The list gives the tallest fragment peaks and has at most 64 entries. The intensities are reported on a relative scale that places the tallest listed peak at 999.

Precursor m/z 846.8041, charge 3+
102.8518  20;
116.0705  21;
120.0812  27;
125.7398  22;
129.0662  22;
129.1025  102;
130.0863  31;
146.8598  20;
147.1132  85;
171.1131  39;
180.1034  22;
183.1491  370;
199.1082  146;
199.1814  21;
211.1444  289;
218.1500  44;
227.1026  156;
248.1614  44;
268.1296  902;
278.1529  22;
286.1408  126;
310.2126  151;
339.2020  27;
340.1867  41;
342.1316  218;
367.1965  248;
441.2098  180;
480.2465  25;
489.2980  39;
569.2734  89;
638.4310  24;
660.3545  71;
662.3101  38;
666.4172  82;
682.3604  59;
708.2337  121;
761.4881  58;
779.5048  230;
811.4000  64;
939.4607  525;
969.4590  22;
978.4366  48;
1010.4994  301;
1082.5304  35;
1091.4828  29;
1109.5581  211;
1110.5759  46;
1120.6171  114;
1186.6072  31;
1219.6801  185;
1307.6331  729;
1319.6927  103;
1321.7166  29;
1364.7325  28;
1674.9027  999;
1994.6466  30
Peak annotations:
147.1132: y1+ +K
278.1529: y2+ +M
441.2098: y3+ +Y
569.2734: y4+ +Q
682.3604: y5+ +I
811.4000: y6+ +E
939.4607: y8+ +GA
1010.4994: y9+ +A
1109.5581: y10+ +V
1319.6927: y12+ +PI
660.3545: y12++
779.5048: b8+
1120.6171: b11+ +PED
1219.6801: b12+ +V
129.1025: y1-H2O+
130.0863: y1-NH3+
761.4881: b8-H2O+
199.1814: a2+
310.2126: int VPI
342.1316: int PED
Best hit: LIGPSIVVPEDVPIVAGAEIQYMK, 99%
Modified residues: none; Precursor mass error: +3.5 ppm; Intensity explained: 36%; Cleavages seen: 12 of 23; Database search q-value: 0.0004; Order not fixed by the main ion series: L1-V8, P9-D11, P13-I14, G17-A18

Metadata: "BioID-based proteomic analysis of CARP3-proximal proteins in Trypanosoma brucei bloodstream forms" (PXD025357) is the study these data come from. Sample organism: Trypanosoma brucei. The enzyme used for digestion was trypsin. Acquisition was done on Q Exactive. Processing: isotope clusters collapsed and converted to charge 1; other peaks left as measured.